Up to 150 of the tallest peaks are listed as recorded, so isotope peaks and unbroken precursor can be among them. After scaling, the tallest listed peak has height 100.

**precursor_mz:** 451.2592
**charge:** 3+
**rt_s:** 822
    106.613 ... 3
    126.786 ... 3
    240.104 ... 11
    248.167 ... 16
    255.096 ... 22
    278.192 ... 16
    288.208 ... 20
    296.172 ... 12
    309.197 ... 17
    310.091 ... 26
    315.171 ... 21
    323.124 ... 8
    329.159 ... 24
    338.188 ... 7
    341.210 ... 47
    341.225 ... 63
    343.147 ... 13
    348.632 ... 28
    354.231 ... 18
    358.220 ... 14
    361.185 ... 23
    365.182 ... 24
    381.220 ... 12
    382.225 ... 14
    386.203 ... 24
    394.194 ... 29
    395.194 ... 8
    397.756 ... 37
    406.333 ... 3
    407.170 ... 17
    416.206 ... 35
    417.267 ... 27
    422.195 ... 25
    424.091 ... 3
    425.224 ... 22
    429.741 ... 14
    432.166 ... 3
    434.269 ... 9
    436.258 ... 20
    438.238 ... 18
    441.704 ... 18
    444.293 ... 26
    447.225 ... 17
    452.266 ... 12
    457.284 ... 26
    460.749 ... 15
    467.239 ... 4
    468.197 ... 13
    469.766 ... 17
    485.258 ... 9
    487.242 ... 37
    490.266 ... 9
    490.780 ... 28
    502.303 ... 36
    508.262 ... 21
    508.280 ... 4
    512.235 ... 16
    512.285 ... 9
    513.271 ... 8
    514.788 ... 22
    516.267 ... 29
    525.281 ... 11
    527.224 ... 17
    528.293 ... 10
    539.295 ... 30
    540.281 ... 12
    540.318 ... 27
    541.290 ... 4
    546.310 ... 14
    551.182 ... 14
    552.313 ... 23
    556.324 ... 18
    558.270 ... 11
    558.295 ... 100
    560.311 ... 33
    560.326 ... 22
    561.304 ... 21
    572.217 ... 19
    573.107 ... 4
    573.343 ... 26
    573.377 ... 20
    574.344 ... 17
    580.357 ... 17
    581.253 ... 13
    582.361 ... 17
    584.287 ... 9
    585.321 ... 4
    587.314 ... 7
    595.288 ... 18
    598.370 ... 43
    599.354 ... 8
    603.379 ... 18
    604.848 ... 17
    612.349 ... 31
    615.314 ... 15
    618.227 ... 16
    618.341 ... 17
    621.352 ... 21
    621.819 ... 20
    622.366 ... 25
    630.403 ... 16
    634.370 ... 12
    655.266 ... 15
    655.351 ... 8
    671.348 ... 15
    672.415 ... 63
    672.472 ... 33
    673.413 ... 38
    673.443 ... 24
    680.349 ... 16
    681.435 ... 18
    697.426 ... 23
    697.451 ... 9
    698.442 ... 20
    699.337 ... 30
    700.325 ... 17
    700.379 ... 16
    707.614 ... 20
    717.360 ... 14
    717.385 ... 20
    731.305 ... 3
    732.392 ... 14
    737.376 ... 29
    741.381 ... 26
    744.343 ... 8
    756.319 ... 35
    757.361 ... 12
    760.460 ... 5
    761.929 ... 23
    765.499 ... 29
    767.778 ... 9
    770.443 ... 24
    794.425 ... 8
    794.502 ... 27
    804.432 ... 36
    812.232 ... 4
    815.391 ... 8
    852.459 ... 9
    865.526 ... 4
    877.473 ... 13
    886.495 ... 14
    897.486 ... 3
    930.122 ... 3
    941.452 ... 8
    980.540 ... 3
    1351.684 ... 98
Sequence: SK[+57.0215]VDAPVEKPPK
Reliability: 0.20
Runners-up: [+57.0215]-SKVDAPVEKPPK, 0.15
The peaks do not settle the modification site.
Peak annotations (best match):
341.225 → y3
598.370 → y5
697.426 → y6
865.526 → y8
980.540 → y9
490.780 → y9²⁺
540.318 → y10²⁺
487.242 → b4
558.295 → b5
655.351 → b6
580.357 → y5-H2O
540.281 → b5-H2O
737.376 → b7-NH3

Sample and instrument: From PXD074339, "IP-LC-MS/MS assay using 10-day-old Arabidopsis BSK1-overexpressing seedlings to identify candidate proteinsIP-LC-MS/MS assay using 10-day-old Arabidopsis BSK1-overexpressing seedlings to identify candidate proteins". The origin of the sample is Arabidopsis thaliana. Sample details: material: seedlings; time: 10 days; extract: anti-GFP immunoprecipitation. Proteolysis was carried out with trypsin. Which instrument and fragmentation? timsTOF Pro and CID.